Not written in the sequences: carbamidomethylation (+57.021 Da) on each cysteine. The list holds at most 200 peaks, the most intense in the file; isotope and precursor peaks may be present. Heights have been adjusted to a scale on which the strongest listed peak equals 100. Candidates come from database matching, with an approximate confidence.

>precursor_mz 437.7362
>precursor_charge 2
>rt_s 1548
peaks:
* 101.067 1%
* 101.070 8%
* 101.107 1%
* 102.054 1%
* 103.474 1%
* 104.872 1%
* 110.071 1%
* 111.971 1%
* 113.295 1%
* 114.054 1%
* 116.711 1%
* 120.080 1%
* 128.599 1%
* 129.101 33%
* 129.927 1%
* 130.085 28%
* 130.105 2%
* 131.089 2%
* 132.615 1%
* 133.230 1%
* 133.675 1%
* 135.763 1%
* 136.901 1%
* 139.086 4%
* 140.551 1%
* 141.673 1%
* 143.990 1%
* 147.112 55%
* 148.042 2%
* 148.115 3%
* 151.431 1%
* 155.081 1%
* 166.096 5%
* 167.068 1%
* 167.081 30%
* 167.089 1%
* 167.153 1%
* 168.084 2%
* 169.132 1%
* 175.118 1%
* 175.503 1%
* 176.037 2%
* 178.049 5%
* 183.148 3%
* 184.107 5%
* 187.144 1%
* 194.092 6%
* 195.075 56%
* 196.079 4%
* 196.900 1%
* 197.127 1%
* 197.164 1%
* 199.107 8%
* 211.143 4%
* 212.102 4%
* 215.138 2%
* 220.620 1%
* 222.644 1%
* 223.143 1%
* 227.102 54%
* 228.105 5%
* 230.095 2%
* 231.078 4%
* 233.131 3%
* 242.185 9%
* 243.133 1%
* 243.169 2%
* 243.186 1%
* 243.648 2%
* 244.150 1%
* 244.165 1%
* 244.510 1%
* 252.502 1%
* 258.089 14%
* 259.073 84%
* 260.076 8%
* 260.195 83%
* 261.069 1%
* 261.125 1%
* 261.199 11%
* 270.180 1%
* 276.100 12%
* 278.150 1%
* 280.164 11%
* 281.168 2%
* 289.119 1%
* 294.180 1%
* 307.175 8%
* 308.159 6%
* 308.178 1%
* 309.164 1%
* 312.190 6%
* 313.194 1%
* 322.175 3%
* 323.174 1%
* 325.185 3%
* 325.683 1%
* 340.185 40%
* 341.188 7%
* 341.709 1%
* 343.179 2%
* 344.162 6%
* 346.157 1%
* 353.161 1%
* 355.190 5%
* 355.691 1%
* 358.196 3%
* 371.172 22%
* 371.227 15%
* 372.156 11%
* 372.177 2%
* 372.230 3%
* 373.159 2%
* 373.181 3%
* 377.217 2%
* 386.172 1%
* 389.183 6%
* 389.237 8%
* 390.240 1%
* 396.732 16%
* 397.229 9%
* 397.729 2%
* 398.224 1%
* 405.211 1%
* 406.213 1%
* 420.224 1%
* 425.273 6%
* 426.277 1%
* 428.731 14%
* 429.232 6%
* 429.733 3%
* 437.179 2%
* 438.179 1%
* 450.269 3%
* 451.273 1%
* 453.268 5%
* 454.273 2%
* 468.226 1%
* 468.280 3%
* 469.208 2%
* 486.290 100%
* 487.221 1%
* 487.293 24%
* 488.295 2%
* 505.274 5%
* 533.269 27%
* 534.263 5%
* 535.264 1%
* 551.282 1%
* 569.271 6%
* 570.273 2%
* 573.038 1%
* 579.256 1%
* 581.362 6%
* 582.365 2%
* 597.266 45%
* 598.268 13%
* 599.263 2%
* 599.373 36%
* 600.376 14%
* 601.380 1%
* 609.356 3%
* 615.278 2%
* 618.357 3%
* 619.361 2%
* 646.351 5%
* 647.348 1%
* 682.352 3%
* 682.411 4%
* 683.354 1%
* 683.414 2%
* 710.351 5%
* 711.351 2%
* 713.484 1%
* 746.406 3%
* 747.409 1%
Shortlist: {"QM[Oxidation]LPEIK": "confident"}
Modifications: oxidation on M2
Molecular formula: C38H67N9O12S
Calculated mass: 873.4630 Da
Error: -5.9 ppm
Explained intensity: 72%
Bonds covered: 6 of 6
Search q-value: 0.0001
Taxon: Flavobacterium johnsoniae
Measured neutral mass: 873.458 Da
Residues the ladder does not order: none
Fragment annotation:
486.290  y(4)
259.073  b(2)-NH3
260.195  y(2)
147.112  y(1)
227.102  internal PE
597.266  b(5)-H2O
340.185  internal LPE
599.373  y(5)
129.101  y(1)-H2O
130.085  y(1)-NH3
487.293  y(4) isotope
371.172  b(3)-H2O
371.227  y(3)-H2O
600.376  y(5) isotope
258.089  b(2)-H2O
428.731  parent-H2O++
598.268  b(5)-H2O isotope
276.100  b(2)
261.199  y(2) isotope
372.156  b(3)-NH3
242.185  y(2)-H2O
260.076  b(2)-NH3 isotope
199.107  internal PE-CO
101.070  a(1)
389.237  y(3)
341.188  internal LPE isotope
429.232  parent-H2O++ isotope
581.362  y(5)-H2O
389.183  b(3)
710.351  b(6)-H2O
228.105  internal PE isotope
453.268  internal LPEI
682.411  y(6)-CH4SO
212.102  b(2)-CH4SO
211.143  internal LP
325.185  b(3)-CH4SO
148.115  y(1) isotope
746.406  y(6)
468.280  y(4)-H2O
233.131  internal M[Oxidation]L-CO
372.230  y(3)-H2O isotope
183.148  internal LP-CO
429.733  parent-H2O++ 2nd isotope
322.175  internal LPE-H2O
372.177  b(3)-H2O isotope
243.648  y(4)++
488.295  y(4) 2nd isotope
711.351  b(6)-H2O isotope
130.105  y(1)-H2O isotope
469.208  b(4)-NH3
615.278  b(5)
582.365  y(5)-H2O isotope
131.089  y(1)-NH3 isotope
215.138  internal EI-CO
243.169  y(2)-NH3
373.159  b(3)-NH3 isotope
454.273  internal LPEI isotope
683.414  y(6)-CH4SO isotope
244.150  y(4)++ isotope
468.226  b(4)-H2O
101.107  imm(K)
261.125  internal M[Oxidation]L
390.240  y(3) isotope
102.054  imm(E)
243.133  internal EI
601.380  y(5) 2nd isotope
747.409  y(6) isotope
551.282  b(5)-CH4SO
487.221  internal M[Oxidation]LPE
243.186  y(2)-H2O isotope

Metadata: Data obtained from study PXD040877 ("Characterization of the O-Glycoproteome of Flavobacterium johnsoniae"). Material from Flavobacterium johnsoniae UW101 was analysed. The sample: strain: UW101; material: soluble fraction; extract: SDS-PAGE gel bands, trypsin digest. Protease used: trypsin. The experiment used Orbitrap Fusion Lumos as its mass spectrometer.